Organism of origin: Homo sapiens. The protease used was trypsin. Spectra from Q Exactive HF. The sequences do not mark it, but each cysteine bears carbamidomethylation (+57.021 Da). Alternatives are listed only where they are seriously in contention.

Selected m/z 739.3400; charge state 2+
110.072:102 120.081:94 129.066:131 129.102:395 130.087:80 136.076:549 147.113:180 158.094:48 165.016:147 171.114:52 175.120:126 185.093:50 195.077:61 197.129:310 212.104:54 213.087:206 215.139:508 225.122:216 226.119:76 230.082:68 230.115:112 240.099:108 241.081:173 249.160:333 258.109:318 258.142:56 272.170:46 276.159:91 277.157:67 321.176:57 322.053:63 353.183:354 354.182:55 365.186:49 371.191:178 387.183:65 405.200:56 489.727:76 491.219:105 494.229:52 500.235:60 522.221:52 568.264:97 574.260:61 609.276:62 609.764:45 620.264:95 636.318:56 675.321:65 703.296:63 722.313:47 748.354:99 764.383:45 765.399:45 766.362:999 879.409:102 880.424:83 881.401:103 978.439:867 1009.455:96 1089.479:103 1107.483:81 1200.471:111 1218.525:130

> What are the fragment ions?
147.11 (y_1); 276.16 (y_2); 405.20 (y_3); 568.26 (y_4); 766.36 (y_6); 881.40 (y_7); 978.44 (y_8); 489.73 (y_8++); 1107.48 (y_9); 371.19 (b_3); 500.24 (b_4); 129.10 (y_1-H2O); 130.09 (y_1-NH3); 258.14 (y_2-H2O); 387.18 (y_3-H2O); 748.35 (y_6-H2O); 1089.48 (y_9-H2O); 1218.53 (y_10-NH3); 609.28 (y_10-H2O++); 609.76 (y_10-NH3++); 225.12 (b_2-H2O); 353.18 (b_3-H2O); 215.14 (a_2); 185.09 (int(PD-CO)); 213.09 (int(PD)); 230.12 (int(QE-CO)); 240.10 (int(QE-H2O)); 258.11 (int(QE)); 703.30 (int(PDPTYE)); 136.08 (imm Y)

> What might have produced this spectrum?
EIQEPDPTYEEK
Match probability: 99%

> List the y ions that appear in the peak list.
y1, y2, y3, y4, y6, y7, y8 and y9.

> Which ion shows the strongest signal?
m/z 766.362 is assigned as y_6, that is, the last 6 residues (PTYEEK), charge 1+.

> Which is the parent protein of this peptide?
SWI/SNF-related matrix-associated actin-dependent regulator of chromatin subfamily A member 5 (SMARCA5, O60264), residues 72 to 83.